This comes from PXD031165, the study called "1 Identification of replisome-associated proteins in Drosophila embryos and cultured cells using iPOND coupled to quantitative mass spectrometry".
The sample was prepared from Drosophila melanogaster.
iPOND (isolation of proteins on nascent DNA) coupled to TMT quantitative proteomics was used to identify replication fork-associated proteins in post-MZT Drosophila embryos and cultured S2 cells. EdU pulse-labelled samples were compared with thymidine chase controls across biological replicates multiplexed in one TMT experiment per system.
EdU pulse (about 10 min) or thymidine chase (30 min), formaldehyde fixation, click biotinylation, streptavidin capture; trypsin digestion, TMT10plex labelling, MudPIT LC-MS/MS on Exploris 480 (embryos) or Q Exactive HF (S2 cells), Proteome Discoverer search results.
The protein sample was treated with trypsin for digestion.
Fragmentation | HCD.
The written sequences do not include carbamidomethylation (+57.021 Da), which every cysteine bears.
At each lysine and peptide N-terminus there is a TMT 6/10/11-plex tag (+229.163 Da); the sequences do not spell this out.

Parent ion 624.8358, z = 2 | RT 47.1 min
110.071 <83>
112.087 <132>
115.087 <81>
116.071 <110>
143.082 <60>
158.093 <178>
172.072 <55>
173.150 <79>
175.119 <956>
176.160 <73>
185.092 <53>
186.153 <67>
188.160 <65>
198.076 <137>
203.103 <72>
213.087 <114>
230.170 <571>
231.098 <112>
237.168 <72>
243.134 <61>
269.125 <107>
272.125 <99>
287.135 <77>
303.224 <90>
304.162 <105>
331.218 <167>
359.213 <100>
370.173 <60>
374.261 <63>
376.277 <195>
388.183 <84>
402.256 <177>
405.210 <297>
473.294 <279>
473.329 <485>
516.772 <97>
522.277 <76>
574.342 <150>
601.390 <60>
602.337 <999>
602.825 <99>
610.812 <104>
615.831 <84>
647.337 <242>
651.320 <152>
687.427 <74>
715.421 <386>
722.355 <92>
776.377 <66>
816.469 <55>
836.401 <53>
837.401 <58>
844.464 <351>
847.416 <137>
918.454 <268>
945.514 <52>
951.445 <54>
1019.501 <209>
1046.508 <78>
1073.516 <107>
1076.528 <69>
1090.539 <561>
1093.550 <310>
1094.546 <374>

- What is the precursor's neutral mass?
  1247.657 Da = 2 × (m/z − 1.00728).

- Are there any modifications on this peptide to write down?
  None.

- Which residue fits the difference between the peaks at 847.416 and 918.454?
  Difference 71.038, in line with alanine (A) (residue mass 71.037).

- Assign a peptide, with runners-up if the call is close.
  TAAEIETER
ID confidence: very high

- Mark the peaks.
  175.12: y(1) | 304.16: y(2) | 405.21: y(3) | 647.34: y(5) | 776.38: y(6) | 847.42: y(7) | 918.45: y(8) | 331.22: b(1) | 402.26: b(2) | 473.29: b(3) | 602.34: b(4) | 715.42: b(5) | 844.46: b(6) | 945.51: b(7) | 158.09: y(1)-NH3 | 287.14: y(2)-NH3 | 388.18: y(3)-NH3 | 303.22: a(1) | 374.26: a(2) | 574.34: a(4) | 687.43: a(5) | 816.47: a(6) | 615.83: prec-H2O²⁺ | 115.09: int. AA-CO | 143.08: int. AA | 203.10: int. ET-CO | 213.09: int. ET-H2O | 231.10: int. ET | 243.13: int. EI | 272.13: int. AAE | 112.09: imm R-NH3 | 230.17: cleaved tag